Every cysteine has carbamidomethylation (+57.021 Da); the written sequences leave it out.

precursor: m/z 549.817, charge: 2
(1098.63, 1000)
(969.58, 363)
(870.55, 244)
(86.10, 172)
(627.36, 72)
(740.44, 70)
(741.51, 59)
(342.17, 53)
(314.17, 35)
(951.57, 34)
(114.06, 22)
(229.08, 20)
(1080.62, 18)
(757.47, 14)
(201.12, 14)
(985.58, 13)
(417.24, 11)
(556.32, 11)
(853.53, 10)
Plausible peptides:
- [+42.0106]-ADIIARLRE 0.99
Modifications: acetylation on the N-terminus
Formula: C47H83N15O15
Calculated monoisotopic mass: 1097.6193 Da
Bond coverage: 5 of 8
Taxon: Homo sapiens
Identified fragments: 86.10 -> imm L/I, 114.06 -> b1, 229.08 -> b2, 314.17 -> a3, 342.17 -> b3, 417.24 -> y3, 556.32 -> y4-NH3, 627.36 -> y5-NH3, 740.44 -> y6-NH3, 757.47 -> y6, 853.53 -> y7-NH3, 870.55 -> y7, 951.57 -> b8, 985.58 -> y8, 1098.63 -> parent

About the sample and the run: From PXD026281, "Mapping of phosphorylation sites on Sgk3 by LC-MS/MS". The origin of the sample is Homo sapiens. Conditions of this sample: strain: HEK 293T cells (expression host); material: purified recombinant Sgk3 protein; extract: GluC digest. Proteolysis was carried out with Glu-C. Tandem mass spectra were obtained on Q Exactive. Peaks come from MaxQuant's processed lists, in which most multiply charged fragments are given as 1+.